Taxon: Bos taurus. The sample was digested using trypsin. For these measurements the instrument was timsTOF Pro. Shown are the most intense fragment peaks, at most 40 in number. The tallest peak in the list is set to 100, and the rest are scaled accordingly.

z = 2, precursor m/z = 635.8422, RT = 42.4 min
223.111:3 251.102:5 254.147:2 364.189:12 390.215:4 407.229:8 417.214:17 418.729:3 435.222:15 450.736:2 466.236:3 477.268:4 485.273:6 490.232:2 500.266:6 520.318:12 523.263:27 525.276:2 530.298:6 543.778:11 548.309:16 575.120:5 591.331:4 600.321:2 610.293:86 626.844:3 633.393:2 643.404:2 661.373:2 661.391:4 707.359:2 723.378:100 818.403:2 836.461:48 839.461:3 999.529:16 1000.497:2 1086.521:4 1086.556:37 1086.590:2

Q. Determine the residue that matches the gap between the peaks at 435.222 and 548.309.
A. Gap of 113.087 observed, consistent with residue mass 113.084 for leucine or isoleucine (L/I).

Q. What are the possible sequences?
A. AISYLISGYQR
How sure: 0.99

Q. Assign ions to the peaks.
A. 723.38 = y6, 610.29 = y5, 836.46 = y7, 1086.56 = y9, 523.26 = y4, 417.21 = b4-H2O, 999.53 = y8, 548.31 = b5, 435.22 = b4, 543.78 = y9++, 407.23 = a4, 530.30 = b5-H2O, 500.27 = y8++, 251.10 = internal SY, 477.27 = internal ISYL, 661.39 = b6, 466.24 = y3, 418.73 = y7++, 626.84 = precursor-H2O++, 254.15 = b3-H2O, 600.32 = y10++, 633.39 = a6

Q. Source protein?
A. Pregnancy zone protein (LOC506828, F1MJK3), residues 1019 to 1029.